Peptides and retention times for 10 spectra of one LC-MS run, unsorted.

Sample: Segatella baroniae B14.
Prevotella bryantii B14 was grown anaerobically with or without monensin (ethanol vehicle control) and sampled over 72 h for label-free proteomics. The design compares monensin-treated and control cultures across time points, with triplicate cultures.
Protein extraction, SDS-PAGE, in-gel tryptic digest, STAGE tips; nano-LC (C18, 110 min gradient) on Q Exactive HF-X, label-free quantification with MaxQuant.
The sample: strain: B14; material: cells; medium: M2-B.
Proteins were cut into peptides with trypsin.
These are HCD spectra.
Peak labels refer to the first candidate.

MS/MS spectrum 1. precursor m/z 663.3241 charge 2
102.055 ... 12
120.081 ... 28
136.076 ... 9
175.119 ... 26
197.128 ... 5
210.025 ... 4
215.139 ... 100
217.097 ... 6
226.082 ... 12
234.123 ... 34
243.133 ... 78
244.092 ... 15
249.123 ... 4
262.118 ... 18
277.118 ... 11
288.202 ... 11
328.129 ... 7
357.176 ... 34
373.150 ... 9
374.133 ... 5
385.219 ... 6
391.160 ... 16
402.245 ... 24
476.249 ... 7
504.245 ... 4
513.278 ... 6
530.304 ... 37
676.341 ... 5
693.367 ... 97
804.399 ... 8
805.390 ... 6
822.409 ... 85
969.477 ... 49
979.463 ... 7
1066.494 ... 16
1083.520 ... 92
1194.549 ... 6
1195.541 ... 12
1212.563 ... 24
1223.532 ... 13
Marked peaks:
- a2, 215.14
- y5, 693.37
- y8, 1083.52
- y6, 822.41
- b2, 243.13
- y7, 969.48
- y4, 530.30
- internal-NF-CO, 234.12
- b3, 357.18
- immonium F, 120.08
- y1, 175.12
- y9, 1212.56
- y3, 402.25
- internal-NF, 262.12
- y8-NH3, 1066.49
- internal-ENF, 391.16
- internal-EN, 244.09
- internal-EN-H2O, 226.08
- y9-NH3, 1195.54
- immonium E, 102.06
- internal-FE, 277.12
- y2, 288.20
- immonium Y, 136.08
- internal-ENF-H2O, 373.15
- y6-H2O, 804.40
- a4, 476.25
- y4-NH3, 513.28
- y3-NH3, 385.22
- y9-H2O, 1194.55
- y6-NH3, 805.39
- y5-NH3, 676.34
- internal-FE-CO, 249.12
- b4, 504.25
Sequence: IENFEYQNLR (confidence 99%)
Recorded at 54.3 min

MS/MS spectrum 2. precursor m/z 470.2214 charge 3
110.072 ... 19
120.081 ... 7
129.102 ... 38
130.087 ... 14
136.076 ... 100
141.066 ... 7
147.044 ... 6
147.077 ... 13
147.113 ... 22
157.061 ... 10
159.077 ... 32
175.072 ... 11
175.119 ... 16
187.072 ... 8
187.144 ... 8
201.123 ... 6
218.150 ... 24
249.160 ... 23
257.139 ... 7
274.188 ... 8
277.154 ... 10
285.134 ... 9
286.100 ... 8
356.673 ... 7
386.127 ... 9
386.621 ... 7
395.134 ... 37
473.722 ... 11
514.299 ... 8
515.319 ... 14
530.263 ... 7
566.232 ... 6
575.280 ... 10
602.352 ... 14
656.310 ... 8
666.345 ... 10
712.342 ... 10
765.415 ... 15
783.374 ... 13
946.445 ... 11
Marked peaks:
- immonium Y, 136.08
- y1-H2O, 129.10
- a2, 159.08
- y2, 218.15
- internal-YL-CO, 249.16
- y1, 147.11
- immonium H, 110.07
- y1-NH3, 130.09
- y7, 783.37
- y8++, 473.72
- y8, 946.45
- y5, 575.28
- y6, 712.34
- internal-YL, 277.15
- b2, 187.07
- y6++, 356.67
- y9++, 530.26
- y2-NH3, 201.12
Sequence: DAYLYAHNQDAK (confidence 99%)
Recorded at 35.6 min

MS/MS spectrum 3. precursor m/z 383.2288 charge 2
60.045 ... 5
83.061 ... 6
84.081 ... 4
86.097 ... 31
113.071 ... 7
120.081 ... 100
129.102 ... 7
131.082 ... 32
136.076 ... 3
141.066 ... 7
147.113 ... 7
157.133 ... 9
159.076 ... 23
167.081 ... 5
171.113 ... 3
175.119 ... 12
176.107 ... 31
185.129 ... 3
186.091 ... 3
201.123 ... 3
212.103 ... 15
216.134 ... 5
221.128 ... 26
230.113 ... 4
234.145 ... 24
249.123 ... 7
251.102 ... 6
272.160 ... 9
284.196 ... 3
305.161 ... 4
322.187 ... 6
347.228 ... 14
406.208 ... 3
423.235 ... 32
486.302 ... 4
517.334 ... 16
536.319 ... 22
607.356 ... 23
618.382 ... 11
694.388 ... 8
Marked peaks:
- immonium F, 120.08
- immonium L/I, 86.10
- a2, 221.13
- y2, 234.15
- y5, 517.33
- y3, 347.23
- y6, 618.38
- internal-TGI, 272.16
- b2, 249.12
- y1-H2O, 129.10
- y1, 147.11
- immonium S, 60.05
- y2-H2O, 216.13
- immonium K-NH3, 84.08
- internal-IS, 201.12
- internal-GII, 284.20
- internal-GI, 171.11
Sequence: FTGIISK (confidence 99%)
Likely also present: ASALTFR, 2+, precursor 383.22. Ions: b2 159.08, y1 175.12, b3 230.11, y2 322.19, y3 423.24, y4 536.32, y5 607.36, y6 694.39
Recorded at 44.8 min

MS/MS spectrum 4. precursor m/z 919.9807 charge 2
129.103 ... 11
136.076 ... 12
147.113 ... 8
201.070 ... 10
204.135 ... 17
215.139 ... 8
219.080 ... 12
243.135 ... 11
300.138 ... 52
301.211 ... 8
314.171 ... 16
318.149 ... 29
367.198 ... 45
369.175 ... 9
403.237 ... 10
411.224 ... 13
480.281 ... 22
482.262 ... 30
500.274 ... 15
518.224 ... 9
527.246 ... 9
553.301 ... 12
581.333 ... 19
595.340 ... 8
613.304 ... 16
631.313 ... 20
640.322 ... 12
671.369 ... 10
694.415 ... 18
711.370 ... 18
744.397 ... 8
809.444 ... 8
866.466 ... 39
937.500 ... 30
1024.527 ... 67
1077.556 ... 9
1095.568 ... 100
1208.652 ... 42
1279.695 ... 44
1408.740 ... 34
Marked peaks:
- y11, 1095.57
- y10, 1024.53
- b3-H2O, 300.14
- y3, 367.20
- y13, 1279.70
- y12, 1208.65
- y8, 866.47
- y14, 1408.74
- y9, 937.50
- b3, 318.15
- y4, 480.28
- b6, 631.31
- y5, 581.33
- y6, 694.42
- y2, 204.14
- internal-IEA, 314.17
- b6-H2O, 613.30
- immonium Y, 136.08
- b2, 219.08
- internal-IE, 243.14
- y1-H2O, 129.10
- b2-H2O, 201.07
- y11-H2O, 1077.56
- internal-LT, 215.14
- y1, 147.11
- y7, 809.44
- b7, 744.40
Sequence: MSVIEAIASAGDLTIYGK (confidence 99%)
Recorded at 88.7 min

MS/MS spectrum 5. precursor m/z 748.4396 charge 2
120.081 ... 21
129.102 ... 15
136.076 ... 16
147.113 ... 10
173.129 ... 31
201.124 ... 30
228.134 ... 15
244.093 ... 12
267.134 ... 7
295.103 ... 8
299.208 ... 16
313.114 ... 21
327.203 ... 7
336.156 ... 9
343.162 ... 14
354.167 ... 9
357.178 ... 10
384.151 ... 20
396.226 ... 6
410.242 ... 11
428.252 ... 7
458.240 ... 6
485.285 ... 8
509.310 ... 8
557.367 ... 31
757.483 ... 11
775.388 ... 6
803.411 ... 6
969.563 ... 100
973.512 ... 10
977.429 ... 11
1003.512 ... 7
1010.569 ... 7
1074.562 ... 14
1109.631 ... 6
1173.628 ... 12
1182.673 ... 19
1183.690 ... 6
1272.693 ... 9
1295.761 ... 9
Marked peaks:
- y9, 969.56
- a2, 173.13
- y5, 557.37
- b2, 201.12
- y12, 1182.67
- y1-H2O, 129.10
- internal-LGG, 228.13
- b5-H2O, 410.24
- y7, 757.48
- y1, 147.11
- y13, 1295.76
- y9++, 485.29
- b6-H2O, 509.31
- internal-VLGG, 327.20
- b5, 428.25
Sequence: TVLGGVPDSLPSLIK (confidence 99%)
Recorded at 75.8 min

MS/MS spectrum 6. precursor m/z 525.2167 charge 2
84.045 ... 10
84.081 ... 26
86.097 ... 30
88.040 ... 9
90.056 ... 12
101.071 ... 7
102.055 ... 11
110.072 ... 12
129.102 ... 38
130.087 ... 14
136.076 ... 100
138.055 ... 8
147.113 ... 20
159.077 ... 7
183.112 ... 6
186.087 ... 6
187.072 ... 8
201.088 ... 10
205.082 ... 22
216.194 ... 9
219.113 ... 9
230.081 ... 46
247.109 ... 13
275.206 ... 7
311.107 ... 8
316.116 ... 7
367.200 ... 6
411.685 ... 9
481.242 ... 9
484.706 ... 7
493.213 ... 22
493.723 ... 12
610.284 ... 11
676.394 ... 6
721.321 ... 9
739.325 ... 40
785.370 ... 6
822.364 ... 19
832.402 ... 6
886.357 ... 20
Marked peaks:
- immonium Y, 136.08
- y6, 739.33
- y1-H2O, 129.10
- immonium K-NH3, 84.08
- y1, 147.11
- y7, 886.36
- y7-CH4SO, 822.36
- y1-NH3, 130.09
- b2-CH4SO, 247.11
- immonium E, 102.06
- y5, 610.28
- immonium E-H2O, 84.05
- y4, 481.24
- y6-H2O, 721.32
- b2, 311.11
- y3, 367.20
Sequence: YM(ox)EENGYK (confidence 99%)
Recorded at 26.8 min

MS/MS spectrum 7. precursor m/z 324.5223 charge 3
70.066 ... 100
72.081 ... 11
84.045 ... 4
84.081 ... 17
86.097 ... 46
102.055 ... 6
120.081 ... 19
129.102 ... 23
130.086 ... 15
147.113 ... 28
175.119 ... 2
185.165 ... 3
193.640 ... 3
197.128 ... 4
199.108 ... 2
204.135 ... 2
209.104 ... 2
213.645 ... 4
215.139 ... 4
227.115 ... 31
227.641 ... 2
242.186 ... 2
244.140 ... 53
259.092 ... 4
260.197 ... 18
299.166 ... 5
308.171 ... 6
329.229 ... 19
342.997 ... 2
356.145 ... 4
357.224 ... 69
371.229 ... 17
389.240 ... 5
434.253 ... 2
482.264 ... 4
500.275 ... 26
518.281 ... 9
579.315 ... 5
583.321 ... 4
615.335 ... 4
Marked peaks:
- immonium P, 70.07
- b3, 357.22
- b2, 244.14
- immonium L/I, 86.10
- b2-NH3, 227.12
- y1, 147.11
- y4-H2O, 500.28
- y1-H2O, 129.10
- a3, 329.23
- y2, 260.20
- immonium K-NH3, 84.08
- y3-H2O, 371.23
- y1-NH3, 130.09
- y4, 518.28
- y5++, 308.17
- immonium E, 102.06
- y5-H2O++, 299.17
- y3, 389.24
- b5, 583.32
- internal-PEE, 356.15
- immonium E-H2O, 84.05
- internal-EE, 259.09
- y5, 615.34
- y7-NH3++, 434.25
- y2-H2O, 242.19
- b4++, 227.64
Sequence: SRLPEELK (confidence 99%)
Recorded at 36.9 min

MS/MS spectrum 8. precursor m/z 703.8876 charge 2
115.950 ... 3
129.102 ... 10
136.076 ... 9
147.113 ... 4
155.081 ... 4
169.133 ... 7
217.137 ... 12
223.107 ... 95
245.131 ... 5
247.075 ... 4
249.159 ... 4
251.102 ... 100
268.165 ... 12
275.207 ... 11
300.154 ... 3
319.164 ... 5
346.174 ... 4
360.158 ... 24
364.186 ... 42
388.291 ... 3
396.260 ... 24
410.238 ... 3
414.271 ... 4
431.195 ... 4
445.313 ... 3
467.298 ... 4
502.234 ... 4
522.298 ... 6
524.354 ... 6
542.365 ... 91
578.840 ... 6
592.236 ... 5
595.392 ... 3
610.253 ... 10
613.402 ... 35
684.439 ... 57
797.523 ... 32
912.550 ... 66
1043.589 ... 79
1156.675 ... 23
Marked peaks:
- b2, 251.10
- a2, 223.11
- y5, 542.37
- y10, 1043.59
- y9, 912.55
- y7, 684.44
- b3, 364.19
- y6, 613.40
- y8, 797.52
- internal-PGLK, 396.26
- internal-IMD, 360.16
- y11, 1156.68
- internal-PGL, 268.17
- internal-IM-CO, 217.14
- y2, 275.21
- b5, 610.25
- y1-H2O, 129.10
- immonium Y, 136.08
- y10++, 522.30
- y11++, 578.84
- internal-IM, 245.13
- internal-MD, 247.08
- y1, 147.11
- internal-MDIA, 431.20
- b3-H2O, 346.17
- internal-PG, 155.08
- internal-DIA, 300.15
- y3, 388.29
- y4, 445.31
Sequence: SYIMDIAAPGLKK (confidence 99%)
Recorded at 61.5 min

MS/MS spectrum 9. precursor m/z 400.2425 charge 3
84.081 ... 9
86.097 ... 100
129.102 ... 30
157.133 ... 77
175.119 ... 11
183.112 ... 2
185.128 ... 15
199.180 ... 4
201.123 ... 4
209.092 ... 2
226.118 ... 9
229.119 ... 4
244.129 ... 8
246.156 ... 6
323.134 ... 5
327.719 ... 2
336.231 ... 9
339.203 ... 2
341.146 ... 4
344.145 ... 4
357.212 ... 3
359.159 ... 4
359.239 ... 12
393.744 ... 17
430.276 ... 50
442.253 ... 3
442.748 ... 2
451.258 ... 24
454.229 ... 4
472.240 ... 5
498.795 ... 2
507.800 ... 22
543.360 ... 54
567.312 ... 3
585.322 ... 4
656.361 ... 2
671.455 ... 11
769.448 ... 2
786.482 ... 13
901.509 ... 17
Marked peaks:
- immonium L/I, 86.10
- a2, 157.13
- y5, 543.36
- y4, 430.28
- y8++, 451.26
- y9++, 507.80
- y7++, 393.74
- y8, 901.51
- b2, 185.13
- y7, 786.48
- y3, 359.24
- y6, 671.46
- y1, 175.12
- immonium K-NH3, 84.08
- y6++, 336.23
- internal-DK, 244.13
- y2, 246.16
- internal-IDDK, 472.24
- internal-ID, 229.12
- internal-ID-CO, 201.12
- internal-IDD, 344.15
- internal-DKL, 357.21
- y8-H2O++, 442.25
- y6-NH3++, 327.72
- y8-NH3++, 442.75
- b6, 656.36
- y9-H2O++, 498.80
- b7, 769.45
Sequence: AIIDDKLALAR (confidence 99%)
Recorded at 54.8 min

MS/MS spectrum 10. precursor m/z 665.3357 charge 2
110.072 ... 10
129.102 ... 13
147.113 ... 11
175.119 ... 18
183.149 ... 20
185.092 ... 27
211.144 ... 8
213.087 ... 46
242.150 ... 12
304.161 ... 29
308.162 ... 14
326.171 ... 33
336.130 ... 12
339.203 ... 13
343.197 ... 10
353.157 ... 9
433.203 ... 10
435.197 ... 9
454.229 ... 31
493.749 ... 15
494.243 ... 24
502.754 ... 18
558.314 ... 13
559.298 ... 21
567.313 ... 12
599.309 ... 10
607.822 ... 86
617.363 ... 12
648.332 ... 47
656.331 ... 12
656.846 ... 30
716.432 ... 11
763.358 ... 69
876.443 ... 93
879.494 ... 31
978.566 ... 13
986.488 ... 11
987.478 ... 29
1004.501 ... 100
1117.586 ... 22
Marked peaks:
- y8, 1004.50
- y7, 876.44
- y10++, 607.82
- y6, 763.36
- y5, 648.33
- b2, 213.09
- b3, 326.17
- b4, 454.23
- y2, 304.16
- y8-NH3, 987.48
- a2, 185.09
- y8-NH3++, 494.24
- y9, 1117.59
- y9++, 559.30
- internal-PI-CO, 183.15
- y8++, 502.75
- y1, 175.12
- y8-H2O++, 493.75
- b3-H2O, 308.16
- internal-PIQ, 339.20
- precursor-H2O++, 656.33
- internal-IQ, 242.15
- b5, 567.31
- y8-H2O, 986.49
- y10-NH3++, 599.31
- y3, 433.20
- internal-PI, 211.14
Sequence: DPIQLDSKEER (confidence 99%)
Likely also present: QSHVYVATGLQK, 2+, precursor 665.86. Ions: y1 147.11, b3 353.16, y6 617.36, y7 716.43, y8 879.49, y9 978.57
Recorded at 38.3 min